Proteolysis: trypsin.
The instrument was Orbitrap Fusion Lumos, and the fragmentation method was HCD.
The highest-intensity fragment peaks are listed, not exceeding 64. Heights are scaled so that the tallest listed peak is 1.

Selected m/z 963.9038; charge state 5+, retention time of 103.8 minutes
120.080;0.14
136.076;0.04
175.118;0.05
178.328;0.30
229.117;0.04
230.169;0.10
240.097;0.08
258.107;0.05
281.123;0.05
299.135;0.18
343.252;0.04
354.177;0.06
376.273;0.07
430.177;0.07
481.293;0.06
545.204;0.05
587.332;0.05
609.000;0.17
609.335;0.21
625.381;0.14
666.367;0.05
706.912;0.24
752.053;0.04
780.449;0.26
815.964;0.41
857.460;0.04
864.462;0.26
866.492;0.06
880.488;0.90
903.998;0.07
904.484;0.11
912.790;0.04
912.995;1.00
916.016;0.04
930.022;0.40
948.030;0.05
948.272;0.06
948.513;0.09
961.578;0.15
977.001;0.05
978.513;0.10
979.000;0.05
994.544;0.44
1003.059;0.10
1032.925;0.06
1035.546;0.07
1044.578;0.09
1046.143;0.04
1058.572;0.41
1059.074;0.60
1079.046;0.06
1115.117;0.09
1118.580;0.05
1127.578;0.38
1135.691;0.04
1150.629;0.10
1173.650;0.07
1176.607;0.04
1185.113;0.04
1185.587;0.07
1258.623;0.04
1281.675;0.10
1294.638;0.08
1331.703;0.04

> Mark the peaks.
immonium F at 120.080, immonium Y at 136.076, y1 at 175.118, int EV at 229.117, tag ion at 230.169, int EQ-H2O at 240.097, int EQ at 258.107, int PSN-H2O at 281.123, int PSN at 299.135, b1 at 343.252, int PSNM at 430.177, y6++ at 481.293, y8++ at 587.332, y15+++ at 609.000, y15+++ iso1 at 609.335, b9++ at 625.381, y10++ at 666.367, b10++ at 706.912, y19+++ at 752.053, b11++ at 780.449, b12++ at 815.964, y14++ at 864.462, b13++ at 880.488, y15-H2O++ at 903.998, y15-NH3++ at 904.484, y15++ at 912.995, b14++ at 930.022, y6 at 961.578, y16++ at 978.513, b15++ at 994.544, y17++ at 1035.546, b16++ at 1058.572, b16++ iso1 at 1059.074, y18++ at 1079.046, b17++ at 1115.117, y19-H2O++ at 1118.580, y19++ at 1127.578, b18++ at 1150.629, y8 at 1173.650, y21++ at 1258.623, b20++ at 1281.675

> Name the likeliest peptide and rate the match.
(tmt)-LVLNRNPVNYFAEVEQIAFDPSNMPPGIEASPDK(tmt)MLQGR
How sure: 99%

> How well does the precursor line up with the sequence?
Error -2.1 ppm vs. calculated m/z 963.9059.